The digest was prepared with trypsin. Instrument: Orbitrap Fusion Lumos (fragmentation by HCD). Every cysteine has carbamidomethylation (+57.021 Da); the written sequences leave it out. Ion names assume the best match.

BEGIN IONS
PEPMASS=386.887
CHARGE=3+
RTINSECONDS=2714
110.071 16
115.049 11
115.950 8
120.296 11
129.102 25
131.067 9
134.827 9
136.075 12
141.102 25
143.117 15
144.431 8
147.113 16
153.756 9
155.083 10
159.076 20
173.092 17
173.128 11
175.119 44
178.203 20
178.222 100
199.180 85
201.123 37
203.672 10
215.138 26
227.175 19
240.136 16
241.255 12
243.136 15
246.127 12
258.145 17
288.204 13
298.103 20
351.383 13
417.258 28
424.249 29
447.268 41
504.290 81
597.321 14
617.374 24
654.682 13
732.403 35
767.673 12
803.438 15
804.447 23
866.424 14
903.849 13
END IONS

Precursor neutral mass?
That works out to 1157.639 Da: (m/z − 1.00728) × 3.

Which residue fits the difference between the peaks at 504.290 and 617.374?
Observed 113.084, residue mass 113.084, matched to leucine or isoleucine (L/I).

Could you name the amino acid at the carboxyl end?
R, that is, arginine.

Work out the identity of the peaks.
175.119	y1 +R
417.258	y2 +K[+114.0429]
504.290	y3 +S
617.374	y4 +I
732.403	y5 +D
803.438	y6 +A
227.175	b2 +LI
199.180	a2

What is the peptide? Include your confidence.
LIEADISK[+114.0429]R
Match confidence: 99%

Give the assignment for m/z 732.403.
The ion y5 gives the peak at m/z 732.403; it corresponds to the last 5 residues (DISKR), charge 1+.

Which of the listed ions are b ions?
b2.